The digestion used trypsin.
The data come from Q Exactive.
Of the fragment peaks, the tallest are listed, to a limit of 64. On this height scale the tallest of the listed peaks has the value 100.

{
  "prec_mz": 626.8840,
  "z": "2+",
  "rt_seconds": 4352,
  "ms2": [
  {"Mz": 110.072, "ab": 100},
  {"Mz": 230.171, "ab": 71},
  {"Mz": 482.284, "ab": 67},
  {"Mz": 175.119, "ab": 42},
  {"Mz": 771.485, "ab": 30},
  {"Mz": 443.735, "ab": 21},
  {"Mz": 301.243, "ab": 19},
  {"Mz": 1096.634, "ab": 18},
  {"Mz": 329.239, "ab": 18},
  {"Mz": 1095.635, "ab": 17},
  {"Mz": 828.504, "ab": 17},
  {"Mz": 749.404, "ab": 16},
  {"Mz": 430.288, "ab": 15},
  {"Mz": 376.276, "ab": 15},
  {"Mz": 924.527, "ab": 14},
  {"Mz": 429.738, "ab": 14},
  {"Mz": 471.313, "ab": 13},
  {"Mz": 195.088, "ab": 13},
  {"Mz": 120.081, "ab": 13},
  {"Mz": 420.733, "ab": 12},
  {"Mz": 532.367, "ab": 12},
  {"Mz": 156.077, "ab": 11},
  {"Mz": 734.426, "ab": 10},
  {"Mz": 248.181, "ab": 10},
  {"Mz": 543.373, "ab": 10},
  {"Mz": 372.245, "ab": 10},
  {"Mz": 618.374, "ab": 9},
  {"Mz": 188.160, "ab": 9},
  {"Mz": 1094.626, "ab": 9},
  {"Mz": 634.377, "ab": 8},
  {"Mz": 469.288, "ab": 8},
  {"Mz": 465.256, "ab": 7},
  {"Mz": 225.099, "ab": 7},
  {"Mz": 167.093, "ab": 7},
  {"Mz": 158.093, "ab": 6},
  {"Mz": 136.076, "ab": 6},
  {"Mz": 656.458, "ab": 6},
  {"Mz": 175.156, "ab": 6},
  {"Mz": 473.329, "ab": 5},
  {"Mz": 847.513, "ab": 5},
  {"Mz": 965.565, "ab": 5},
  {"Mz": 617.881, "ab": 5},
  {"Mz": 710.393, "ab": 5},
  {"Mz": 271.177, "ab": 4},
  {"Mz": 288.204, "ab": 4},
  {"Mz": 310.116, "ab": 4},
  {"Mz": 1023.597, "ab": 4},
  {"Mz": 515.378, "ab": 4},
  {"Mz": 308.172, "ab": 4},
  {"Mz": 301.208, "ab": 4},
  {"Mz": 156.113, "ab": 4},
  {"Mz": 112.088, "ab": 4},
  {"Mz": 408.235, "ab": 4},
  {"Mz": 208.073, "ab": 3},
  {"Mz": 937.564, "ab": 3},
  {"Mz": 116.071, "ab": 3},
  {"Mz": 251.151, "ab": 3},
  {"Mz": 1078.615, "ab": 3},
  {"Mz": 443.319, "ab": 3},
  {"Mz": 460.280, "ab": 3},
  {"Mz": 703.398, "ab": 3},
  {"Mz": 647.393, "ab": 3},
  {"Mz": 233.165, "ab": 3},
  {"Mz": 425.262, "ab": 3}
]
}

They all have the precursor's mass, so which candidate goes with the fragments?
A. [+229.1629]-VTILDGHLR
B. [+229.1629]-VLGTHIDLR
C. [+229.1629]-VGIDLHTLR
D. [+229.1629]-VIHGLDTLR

A

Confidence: almost certain, 99%
Identified fragments: {"110.072": "imm(H)", "112.088": "imm(R-NH3)", "158.093": "y1-NH3", "167.093": "int GH-CO", "175.119": "y1", "195.088": "int GH", "230.171": "whole tag", "251.151": "int HL", "271.177": "y2-NH3", "288.204": "y2", "301.243": "a1", "308.172": "int GHL", "310.116": "int DGH", "329.239": "b1", "408.235": "y3-NH3", "425.262": "y3", "430.288": "b2", "465.256": "y4-NH3", "482.284": "y4", "515.378": "a3", "543.373": "b3", "617.881": "precursor-H2O^2+", "618.374": "precursor-NH3^2+", "656.458": "b4", "710.393": "y6", "771.485": "b5", "828.504": "b6", "924.527": "y8", "937.564": "a7", "965.565": "b7"}
Another precursor seems to contribute: [+229.1629]-AAVYNHFISDGVK[+229.1629] (3+, m/z 627.02): b2 372.245, y1 376.276, b3 471.313, y3 532.367, b4 634.377, y4 647.393, y5 734.426, y6 847.513